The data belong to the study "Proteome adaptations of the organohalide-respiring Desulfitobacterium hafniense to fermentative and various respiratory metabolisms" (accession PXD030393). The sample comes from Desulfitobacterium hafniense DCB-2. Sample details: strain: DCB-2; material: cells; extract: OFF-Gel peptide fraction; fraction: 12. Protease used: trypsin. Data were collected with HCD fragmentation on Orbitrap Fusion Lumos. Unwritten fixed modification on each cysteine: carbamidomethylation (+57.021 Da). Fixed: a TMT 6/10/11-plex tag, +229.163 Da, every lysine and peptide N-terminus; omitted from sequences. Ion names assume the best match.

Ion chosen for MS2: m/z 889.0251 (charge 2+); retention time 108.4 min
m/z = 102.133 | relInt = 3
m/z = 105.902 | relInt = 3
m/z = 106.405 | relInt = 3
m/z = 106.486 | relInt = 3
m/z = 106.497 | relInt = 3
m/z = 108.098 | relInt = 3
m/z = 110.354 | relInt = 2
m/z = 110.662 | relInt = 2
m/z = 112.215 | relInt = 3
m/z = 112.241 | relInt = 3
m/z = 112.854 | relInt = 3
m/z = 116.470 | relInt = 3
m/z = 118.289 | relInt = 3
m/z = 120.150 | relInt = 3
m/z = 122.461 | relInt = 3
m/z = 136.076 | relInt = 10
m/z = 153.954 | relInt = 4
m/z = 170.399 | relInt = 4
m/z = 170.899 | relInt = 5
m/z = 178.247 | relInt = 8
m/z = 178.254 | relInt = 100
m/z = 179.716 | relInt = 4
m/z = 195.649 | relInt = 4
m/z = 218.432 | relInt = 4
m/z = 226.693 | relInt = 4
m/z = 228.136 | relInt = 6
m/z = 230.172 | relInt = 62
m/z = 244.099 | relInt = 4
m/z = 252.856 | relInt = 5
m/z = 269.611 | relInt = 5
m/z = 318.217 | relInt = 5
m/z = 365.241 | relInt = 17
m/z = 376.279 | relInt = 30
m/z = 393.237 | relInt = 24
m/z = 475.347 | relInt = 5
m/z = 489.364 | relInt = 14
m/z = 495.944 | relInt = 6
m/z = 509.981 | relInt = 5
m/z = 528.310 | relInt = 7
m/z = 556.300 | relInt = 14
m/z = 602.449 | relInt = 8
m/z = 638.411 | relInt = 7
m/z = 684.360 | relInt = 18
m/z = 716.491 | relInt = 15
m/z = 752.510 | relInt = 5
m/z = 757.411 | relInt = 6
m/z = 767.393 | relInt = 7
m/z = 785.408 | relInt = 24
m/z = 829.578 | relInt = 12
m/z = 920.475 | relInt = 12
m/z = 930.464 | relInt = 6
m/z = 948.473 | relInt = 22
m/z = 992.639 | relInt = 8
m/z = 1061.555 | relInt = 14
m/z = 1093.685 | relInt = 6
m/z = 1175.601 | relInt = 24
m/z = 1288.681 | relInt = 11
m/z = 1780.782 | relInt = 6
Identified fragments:
| m/z | ion |
|---|---|
| 376.279 | y1 |
| 489.364 | y2 |
| 602.449 | y3 |
| 716.491 | y4 |
| 829.578 | y5 |
| 992.639 | y6 |
| 1093.685 | y7 |
| 393.237 | b1 |
| 556.300 | b2 |
| 684.360 | b3 |
| 785.408 | b4 |
| 948.473 | b5 |
| 1061.555 | b6 |
| 1175.601 | b7 |
| 1288.681 | b8 |
| 767.393 | b4-H2O |
| 930.464 | b5-H2O |
| 365.241 | a1 |
| 528.310 | a2 |
| 757.411 | a4 |
| 920.475 | a5 |
| 228.136 | internal LN |
| 136.076 | Imm-Y |
| 230.172 | intact tag |
Possible sequences:
1. YYQTYLNILK: 0.99
Chemical formula: C80[13C]8H135N15[15N]2O21
Bonds covered: 9 of 9
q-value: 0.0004
Species: Desulfitobacterium hafniense
Measured neutral mass: 1776.036 Da
Order taken from the database: none